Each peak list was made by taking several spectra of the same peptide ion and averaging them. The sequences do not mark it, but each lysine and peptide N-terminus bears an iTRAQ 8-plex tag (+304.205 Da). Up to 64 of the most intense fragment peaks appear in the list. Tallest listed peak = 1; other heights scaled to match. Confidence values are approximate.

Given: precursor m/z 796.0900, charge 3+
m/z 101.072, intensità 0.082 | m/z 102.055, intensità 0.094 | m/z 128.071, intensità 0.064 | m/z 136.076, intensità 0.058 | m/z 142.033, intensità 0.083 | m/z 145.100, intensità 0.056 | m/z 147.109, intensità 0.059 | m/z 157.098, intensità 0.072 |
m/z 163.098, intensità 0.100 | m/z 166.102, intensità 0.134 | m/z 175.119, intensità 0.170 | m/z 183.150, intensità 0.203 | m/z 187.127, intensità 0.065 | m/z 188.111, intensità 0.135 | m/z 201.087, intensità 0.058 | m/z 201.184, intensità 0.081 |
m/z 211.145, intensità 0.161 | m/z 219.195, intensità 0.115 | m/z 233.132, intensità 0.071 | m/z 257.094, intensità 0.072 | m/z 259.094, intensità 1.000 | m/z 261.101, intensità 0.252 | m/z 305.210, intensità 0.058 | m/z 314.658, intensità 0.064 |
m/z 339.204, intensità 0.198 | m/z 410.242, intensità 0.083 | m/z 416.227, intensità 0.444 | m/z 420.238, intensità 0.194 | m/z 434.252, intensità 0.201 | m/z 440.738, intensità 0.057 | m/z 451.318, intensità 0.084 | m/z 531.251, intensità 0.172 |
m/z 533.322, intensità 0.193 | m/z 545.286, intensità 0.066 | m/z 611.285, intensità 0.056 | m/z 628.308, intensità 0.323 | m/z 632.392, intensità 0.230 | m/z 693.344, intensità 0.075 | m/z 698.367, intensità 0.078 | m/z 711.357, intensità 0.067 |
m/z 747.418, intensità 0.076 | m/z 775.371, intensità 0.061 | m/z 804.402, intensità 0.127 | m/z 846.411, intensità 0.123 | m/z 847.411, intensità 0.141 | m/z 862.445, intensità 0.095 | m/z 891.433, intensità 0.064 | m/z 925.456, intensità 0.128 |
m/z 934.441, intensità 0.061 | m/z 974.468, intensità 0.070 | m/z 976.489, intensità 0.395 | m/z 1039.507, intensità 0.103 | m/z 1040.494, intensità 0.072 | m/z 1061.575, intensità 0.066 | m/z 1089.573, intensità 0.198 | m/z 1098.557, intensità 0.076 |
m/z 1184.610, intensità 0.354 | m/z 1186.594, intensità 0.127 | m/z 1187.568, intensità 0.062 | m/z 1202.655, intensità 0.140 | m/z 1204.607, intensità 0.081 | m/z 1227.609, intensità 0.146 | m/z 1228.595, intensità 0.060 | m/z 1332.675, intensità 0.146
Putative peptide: EVVN[Deamidated]DNILPLQAFPN[Deamidated]GSPR
Probability correct: 98%
Chemical formula: C99[13C]7H168N27[15N]O34
Monoisotopic mass: 2385.2483 Da
Share of listed intensity explained: 45%
Bonds covered: 15 of 18
Protein: Bifunctional glutathionylspermidine synthetase/amidase (gss, P0AES0)
Position in protein: 92-110
Organism: Escherichia coli
Interpreted peaks: 175.119 is y1+ +R, 416.227 is y4+ +GSP, 531.251 is y5+ +N[Deamidated], 628.308 is y6+ +P, 314.658 is y6++, 775.371 is y7+ +F, 846.411 is y8+ +A, 974.468 is y9+ +Q, 1184.610 is y11+ +PL, 434.252 is b1+ +E, 533.322 is b2+ +V, 632.392 is b3+ +V, 747.418 is b4+ +N[Deamidated], 862.445 is b5+ +D, 976.489 is b6+ +N, 1089.573 is b7+ +I, 1202.655 is b8+ +L, 611.285 is y6-NH3+, 1061.575 is a7+, 339.204 is int. PLQ, 410.242 is int. PLQA, 101.072 is imm Q, 102.055 is imm E, 305.210 is whole tag

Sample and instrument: The sample under study is from Escherichia coli. Fragmentation: HCD.